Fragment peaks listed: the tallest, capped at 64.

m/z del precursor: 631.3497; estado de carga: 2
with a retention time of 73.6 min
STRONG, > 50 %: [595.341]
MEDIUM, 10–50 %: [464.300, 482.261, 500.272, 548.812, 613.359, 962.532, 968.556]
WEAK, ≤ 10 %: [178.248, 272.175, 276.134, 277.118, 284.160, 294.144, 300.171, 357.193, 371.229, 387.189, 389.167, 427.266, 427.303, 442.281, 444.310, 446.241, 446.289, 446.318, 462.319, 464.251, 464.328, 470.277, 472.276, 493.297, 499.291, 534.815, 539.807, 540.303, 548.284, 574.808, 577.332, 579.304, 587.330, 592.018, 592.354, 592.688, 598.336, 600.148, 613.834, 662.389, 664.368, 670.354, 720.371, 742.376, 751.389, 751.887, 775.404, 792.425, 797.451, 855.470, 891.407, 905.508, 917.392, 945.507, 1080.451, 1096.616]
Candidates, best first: {"LWGIQKELQF": 0.99}
Modifications: none
Mass error: -1.4 ppm
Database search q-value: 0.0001
Protein match: L-lactate dehydrogenase A chain (LDHA, P00338)
Protein positions: 323-332
Matched peaks:
272.175	a2
276.134	y2-H2O
277.118	y2-NH3
294.144	y2
300.171	b2
357.193	b3
371.229	KEL internal
427.266	GIQK internal
442.281	a4
470.277	b4
499.291	IQKE internal
539.807	b9-H2O++
540.303	b9-NH3++
548.812	b9++
574.808	y9++
598.336	b5
664.368	y5
775.404	y6-NH3
792.425	y6
855.470	b7
905.508	y7
945.507	y8-NH3
962.532	y8
968.556	b8
1096.616	b9

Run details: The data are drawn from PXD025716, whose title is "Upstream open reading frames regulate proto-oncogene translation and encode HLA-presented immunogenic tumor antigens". The sample material stems from Homo sapiens. Sample conditions: material: CD34-enriched hematopoietic progenitor cells from mobilized blood; clinical group: benign (no hematological malignancy); extract: HLA class I peptides (W6/32 immunoaffinity); method: nano-LC-MS/MS, Orbitrap Fusion Lumos, CID, positive. There was no protease digestion in this experiment. Fragment ions were generated by CID.